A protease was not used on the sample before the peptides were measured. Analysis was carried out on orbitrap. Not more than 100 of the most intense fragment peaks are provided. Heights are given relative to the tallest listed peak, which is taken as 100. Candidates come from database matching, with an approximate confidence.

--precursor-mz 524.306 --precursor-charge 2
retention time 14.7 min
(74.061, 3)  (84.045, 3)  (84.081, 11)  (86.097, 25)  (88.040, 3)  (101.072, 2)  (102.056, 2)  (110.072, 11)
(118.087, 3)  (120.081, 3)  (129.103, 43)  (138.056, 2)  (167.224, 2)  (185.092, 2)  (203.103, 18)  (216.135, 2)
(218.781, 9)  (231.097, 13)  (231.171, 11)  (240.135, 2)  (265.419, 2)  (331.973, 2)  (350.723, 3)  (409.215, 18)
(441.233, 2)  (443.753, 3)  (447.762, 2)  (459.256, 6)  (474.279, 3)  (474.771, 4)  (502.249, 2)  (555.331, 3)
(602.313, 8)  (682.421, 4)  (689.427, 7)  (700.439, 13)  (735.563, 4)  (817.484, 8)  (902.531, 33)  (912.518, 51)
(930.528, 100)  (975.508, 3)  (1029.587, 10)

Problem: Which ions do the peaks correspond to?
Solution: a(1) at 74.061, immonium E-H2O at 84.045, immonium K-NH3 at 84.081, immonium L/I at 86.097, immonium D at 88.040, immonium E at 102.056, y(1) at 118.087, a(2) at 203.103, internal SK at 216.135, b(2) at 231.097, y(2) at 231.171, internal KKDS at 459.256, b(5) at 602.313, y(6) at 689.427, a(8) at 902.531, b(8)-H2O at 912.518, b(8) at 930.528

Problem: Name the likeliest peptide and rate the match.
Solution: TEKKDSKIV
How sure: 98%

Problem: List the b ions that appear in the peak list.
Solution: b2, b5 and b8.

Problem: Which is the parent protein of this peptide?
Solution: Deoxynucleotidyltransferase terminal-interacting protein 2 (DNTTIP2, Q5QJE6), residues 214 to 222.